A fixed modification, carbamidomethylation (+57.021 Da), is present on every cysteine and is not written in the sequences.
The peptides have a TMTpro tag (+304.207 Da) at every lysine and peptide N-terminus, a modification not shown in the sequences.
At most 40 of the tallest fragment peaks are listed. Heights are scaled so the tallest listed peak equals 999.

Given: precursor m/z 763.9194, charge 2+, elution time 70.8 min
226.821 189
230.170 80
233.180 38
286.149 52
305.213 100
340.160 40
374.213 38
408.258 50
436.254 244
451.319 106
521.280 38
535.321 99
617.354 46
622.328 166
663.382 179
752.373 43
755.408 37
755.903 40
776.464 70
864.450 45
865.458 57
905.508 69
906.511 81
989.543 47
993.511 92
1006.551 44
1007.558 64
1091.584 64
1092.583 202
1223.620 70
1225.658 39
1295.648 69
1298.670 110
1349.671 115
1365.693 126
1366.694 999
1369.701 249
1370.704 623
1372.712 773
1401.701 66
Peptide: MVQLETFAQR (prob. 99%)
Mods: only the fixed ones
Formula: C61[13C]7H112N16[15N]2O19S
Matched intensity: 24%
Bond coverage: 7 of 9
Neutral mass: 1525.824 Da
Peak assignments:
374.213 → y3
521.280 → y4
622.328 → y5
864.450 → y7
1091.584 → y9
436.254 → b1
535.321 → b2
663.382 → b3
776.464 → b4
905.508 → b5
1006.551 → b6
286.149 → y2-NH3
408.258 → a1
755.408 → prec-NH3++
305.213 → cleaved tag
755.903 → prec-NH3++ 13C

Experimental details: Proteins were cut into peptides with trypsin. The instrument used was Orbitrap Fusion Lumos.